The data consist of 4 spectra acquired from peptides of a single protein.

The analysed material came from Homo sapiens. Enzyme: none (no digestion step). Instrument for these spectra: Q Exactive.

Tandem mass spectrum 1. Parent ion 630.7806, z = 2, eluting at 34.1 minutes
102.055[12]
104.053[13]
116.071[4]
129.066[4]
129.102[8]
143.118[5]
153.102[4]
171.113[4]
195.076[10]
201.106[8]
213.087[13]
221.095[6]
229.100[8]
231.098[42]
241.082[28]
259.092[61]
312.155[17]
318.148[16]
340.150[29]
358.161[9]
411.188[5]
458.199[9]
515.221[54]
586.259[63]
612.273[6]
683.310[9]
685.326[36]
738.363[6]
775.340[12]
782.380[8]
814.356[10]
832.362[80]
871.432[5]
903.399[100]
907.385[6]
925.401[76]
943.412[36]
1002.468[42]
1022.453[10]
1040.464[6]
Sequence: EEVAGGREDPMA (confidence 99%)
Fragment matches: {"a1": 102.055, "imm. M": 104.053, "int(AG)": 129.066, "int(VA-CO)": 143.118, "int(VA)": 171.113, "int(PM-CO)": 201.106, "int(DP)": 213.087, "y2": 221.095, "int(PM)": 229.100, "a2": 231.098, "b2-H2O": 241.082, "b2": 259.092, "y3": 318.148, "b3-H2O": 340.150, "b3": 358.161, "b4-H2O": 411.188, "int(GRED)": 458.199, "b11++": 586.259, "y7": 775.340, "y8-H2O": 814.356, "y8": 832.362, "y9": 903.399, "b9-H2O": 925.401, "b9": 943.412, "y10": 1002.468, "b10-H2O": 1022.453, "b10": 1040.464}

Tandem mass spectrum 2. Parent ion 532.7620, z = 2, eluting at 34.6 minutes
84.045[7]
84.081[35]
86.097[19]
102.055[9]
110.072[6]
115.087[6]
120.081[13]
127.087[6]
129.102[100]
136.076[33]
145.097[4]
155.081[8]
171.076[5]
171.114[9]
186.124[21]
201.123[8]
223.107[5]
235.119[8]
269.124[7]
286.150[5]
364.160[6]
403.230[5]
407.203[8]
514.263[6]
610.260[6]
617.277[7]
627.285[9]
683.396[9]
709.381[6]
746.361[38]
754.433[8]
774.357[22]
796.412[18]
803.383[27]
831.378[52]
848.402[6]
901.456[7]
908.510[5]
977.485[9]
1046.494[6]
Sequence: YSRYGFGKS (confidence 99%)
Fragment matches: {"imm. K-NH3": 84.081, "imm. F": 120.081, "imm. Y": 136.076, "a2": 223.107, "b3": 407.203, "b5-NH3": 610.260, "b5": 627.285, "a6": 746.361, "b6": 774.357, "y7-H2O": 796.412, "a7": 803.383, "b7": 831.378, "y8": 901.456}

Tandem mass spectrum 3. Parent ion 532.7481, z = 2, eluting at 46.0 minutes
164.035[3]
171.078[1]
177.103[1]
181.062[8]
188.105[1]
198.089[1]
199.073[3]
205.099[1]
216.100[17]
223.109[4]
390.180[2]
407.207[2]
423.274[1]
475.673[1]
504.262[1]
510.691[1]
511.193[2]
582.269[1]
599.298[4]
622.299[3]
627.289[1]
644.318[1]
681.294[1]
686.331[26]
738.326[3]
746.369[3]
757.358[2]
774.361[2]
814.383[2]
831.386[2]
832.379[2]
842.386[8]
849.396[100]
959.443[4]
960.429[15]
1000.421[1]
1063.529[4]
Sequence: SQYSRYGFG (confidence 90%)
Fragment matches: {"a2": 188.105, "b2-H2O": 198.089, "b2-NH3": 199.073, "y2-H2O": 205.099, "b2": 216.100, "y2": 223.109, "int(YSR)": 407.207, "y5-NH3": 582.269, "y5": 599.298, "b5": 622.299, "y6": 686.331, "y7-H2O": 831.386, "b7": 842.386, "y7": 849.396, "y8-H2O": 959.443, "y8-NH3": 960.429}

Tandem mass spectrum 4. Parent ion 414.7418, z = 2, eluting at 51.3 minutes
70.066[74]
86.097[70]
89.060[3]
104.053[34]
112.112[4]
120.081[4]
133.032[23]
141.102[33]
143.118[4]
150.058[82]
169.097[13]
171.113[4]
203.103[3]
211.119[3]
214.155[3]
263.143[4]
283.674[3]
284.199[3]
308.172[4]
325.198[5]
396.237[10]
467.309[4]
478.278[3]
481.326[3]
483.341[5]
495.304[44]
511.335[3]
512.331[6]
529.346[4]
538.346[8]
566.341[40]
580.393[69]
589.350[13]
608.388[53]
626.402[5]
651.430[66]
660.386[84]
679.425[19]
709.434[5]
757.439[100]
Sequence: APARLGIM (confidence 99%)
Fragment matches: {"imm. P": 70.066, "imm. L/I": 86.097, "imm. M": 104.053, "a2": 141.102, "int(LG-CO)": 143.118, "y1": 150.058, "b2": 169.097, "int(LG)": 171.113, "y2": 263.143, "b6++": 283.674, "int(LGI)": 284.199, "int(PAR)": 325.198, "b4": 396.237, "int(PARLG)": 495.304, "a6": 538.346, "b6": 566.341, "y5": 589.350, "int(PARLGI)": 608.388, "a7": 651.430, "y6": 660.386, "b7": 679.425, "y7": 757.439}

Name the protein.
Ameloblastin (AMBN, Q9NP70).

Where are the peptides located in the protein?
SQYSRYGFG (60-68), YSRYGFGKS (62-70), APARLGIM (253-260), EEVAGGREDPMA (263-274).

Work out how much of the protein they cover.
Residue count: 31 covered of 447 total (7%).